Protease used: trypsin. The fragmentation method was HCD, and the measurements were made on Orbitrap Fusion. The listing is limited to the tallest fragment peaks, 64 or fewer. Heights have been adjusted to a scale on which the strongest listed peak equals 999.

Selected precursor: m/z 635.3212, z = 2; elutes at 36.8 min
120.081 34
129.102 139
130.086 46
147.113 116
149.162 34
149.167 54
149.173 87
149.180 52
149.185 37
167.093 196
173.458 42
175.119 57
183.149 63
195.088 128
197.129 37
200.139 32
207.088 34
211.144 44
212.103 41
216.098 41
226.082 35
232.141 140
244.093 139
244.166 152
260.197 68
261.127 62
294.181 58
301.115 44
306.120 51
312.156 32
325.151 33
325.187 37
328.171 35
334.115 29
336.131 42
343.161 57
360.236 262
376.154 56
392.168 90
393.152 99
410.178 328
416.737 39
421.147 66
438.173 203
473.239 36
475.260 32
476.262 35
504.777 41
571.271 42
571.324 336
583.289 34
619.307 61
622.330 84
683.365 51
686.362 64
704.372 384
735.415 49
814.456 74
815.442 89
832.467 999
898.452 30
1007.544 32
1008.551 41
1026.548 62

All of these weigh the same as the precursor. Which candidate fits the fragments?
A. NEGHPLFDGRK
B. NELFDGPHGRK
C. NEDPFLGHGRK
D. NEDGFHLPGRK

Option A. Matches among the b and y ions: 11 for A, 4 for B, 5 for C and 4 for D.

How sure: 0.99
Ion assignments:
832.467	y7
410.178	a4
360.236	y3
438.173	b4
167.093	int GH-CO
244.093	b2
129.102	y1-H2O
195.088	int GH
147.113	y1
815.442	y7-NH3
622.330	y5
814.456	y7-H2O
421.147	b4-NH3
686.362	int PLFDGR
183.149	int PL-CO
1026.548	y9
735.415	y6
130.086	y1-NH3
301.115	b3
211.144	int PL
504.777	y9-H2O²⁺
216.098	a2
416.737	y7²⁺
473.239	int PLFD
226.082	b2-H2O
476.262	y8-H2O²⁺
120.081	imm(F)
475.260	y4